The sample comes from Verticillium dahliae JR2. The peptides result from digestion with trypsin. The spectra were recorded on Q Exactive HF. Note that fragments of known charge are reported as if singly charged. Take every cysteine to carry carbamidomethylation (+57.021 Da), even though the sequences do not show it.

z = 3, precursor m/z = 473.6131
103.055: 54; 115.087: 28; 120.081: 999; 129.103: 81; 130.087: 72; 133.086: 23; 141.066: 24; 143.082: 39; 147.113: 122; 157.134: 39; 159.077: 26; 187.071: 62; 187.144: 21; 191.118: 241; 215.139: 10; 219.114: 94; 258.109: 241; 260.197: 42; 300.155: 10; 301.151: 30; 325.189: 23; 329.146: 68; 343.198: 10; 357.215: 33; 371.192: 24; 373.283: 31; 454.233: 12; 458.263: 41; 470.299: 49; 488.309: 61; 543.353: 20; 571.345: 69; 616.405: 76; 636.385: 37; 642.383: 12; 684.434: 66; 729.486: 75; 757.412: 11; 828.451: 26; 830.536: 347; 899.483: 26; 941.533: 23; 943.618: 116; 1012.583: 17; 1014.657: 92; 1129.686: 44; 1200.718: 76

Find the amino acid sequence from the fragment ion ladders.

Precursor at m/z 473.6131 and 3+, hence neutral mass 1417.817 Da.

y series, C-terminal residue first, counted from water plus a proton (19.018):
y1 147.113: +128.095 = K
y2 260.197: +113.084 = L/I
y3 373.283: +113.086 = L/I
y4 488.309: +115.026 = D
y5 616.405: +128.096 = K
y6 729.486: +113.081 = L/I
y7 830.536: +101.050 = T
y8 943.618: +113.082 = L/I
y9 1014.657: +71.039 = A
y10 1129.686: +115.029 = D
y11 1200.718: +71.032 = A
Gap from the last y ion to MH+: 218.11 = a gap that could be A + F

That gives [218.11 Da]ADALTLKDLLK; these steps do not settle the rest. L is written for L/I.

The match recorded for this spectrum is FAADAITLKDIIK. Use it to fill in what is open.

218.11 Da is FA, whose residues add up to 218.106.
The whole peptide comes to 1417.818 Da, against 1417.817 measured.

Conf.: 99%
Assigned peaks: 120.081 -> imm F | 830.536 -> y7 | 258.109 -> AAD internal | 191.118 -> a2 | 147.113 -> y1 | 943.618 -> y8 | 219.114 -> b2 | 1014.657 -> y9 | 129.103 -> y1-H2O | 1200.718 -> y11 | 616.405 -> y5 | 729.486 -> y6 | 130.087 -> y1-NH3 | 329.146 -> AADA internal | 187.071 -> AD internal | 488.309 -> y4 | 470.299 -> y4-H2O | 1129.686 -> y10 | 260.197 -> y2 | 458.263 -> TLKD internal | 143.082 -> AA internal | 636.385 -> y12 2+ | 357.215 -> LKD internal | 373.283 -> y3 | 115.087 -> AA-CO internal | 159.077 -> AD-CO internal | 371.192 -> ADAI internal | 187.144 -> y3 2+ | 300.155 -> DAI internal | 215.139 -> IT internal